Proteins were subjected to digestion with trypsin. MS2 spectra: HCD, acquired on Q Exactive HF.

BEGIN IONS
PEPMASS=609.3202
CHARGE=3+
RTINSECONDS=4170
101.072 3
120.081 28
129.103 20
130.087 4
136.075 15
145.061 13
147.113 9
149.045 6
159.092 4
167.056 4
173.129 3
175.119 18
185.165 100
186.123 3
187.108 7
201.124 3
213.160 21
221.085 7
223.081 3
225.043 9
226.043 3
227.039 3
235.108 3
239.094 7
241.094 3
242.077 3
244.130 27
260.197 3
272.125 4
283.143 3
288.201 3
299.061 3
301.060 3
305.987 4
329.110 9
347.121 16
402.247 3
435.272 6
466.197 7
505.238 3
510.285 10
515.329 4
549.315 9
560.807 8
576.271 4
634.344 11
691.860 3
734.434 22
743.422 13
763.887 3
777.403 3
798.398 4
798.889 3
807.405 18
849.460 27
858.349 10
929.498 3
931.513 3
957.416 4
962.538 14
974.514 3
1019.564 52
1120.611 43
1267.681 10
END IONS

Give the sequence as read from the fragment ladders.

The precursor m/z of 609.3202 at charge 3+ translates to a neutral mass of 1824.939 Da.

y ladder, starting at 19.018 for water plus a proton, read from the C-terminus:
y1 175.119: +156.101 = R
y2 288.201: +113.082 = L/I
y3 435.272: +147.071 = F
y4 549.315: +114.043 = N
y5 734.434: +185.119 = K(+57.02)
y6 849.460: +115.026 = D
y7 962.538: +113.078 = L/I
y8 1019.564: +57.026 = G
y9 1120.611: +101.047 = T
y10 1267.681: +147.070 = F
Subtracting the last y ion from MH+: 558.27 = an open gap

What the steps support is [558.27]FTGLDK(+57.02)NFLR; they leave the rest open. Mass does not tell L from I, so L stands for either.

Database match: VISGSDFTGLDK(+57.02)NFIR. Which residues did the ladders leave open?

558.27: VISGSD, 558.265 by calculation
The peptide's calculated mass is 1824.937 Da.

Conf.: 90%
Fragment ions: Imm-F = 120.081, int. SG = 145.061, int. IS-CO = 173.129, y1 = 175.119, a2 = 185.165, int. IS = 201.124, b2 = 213.160, y2 = 288.201, int. SGSD = 347.121, y3 = 435.272, y8(2+) = 510.285, y4 = 549.315, y9(2+) = 560.807, y10(2+) = 634.344, y11(2+) = 691.860, y5 = 734.434, y13(2+) = 763.887, y14-H2O(2+) = 798.398, y14-NH3(2+) = 798.889, y14(2+) = 807.405, y6 = 849.460, y7 = 962.538, y8 = 1019.564, y9 = 1120.611, y10 = 1267.681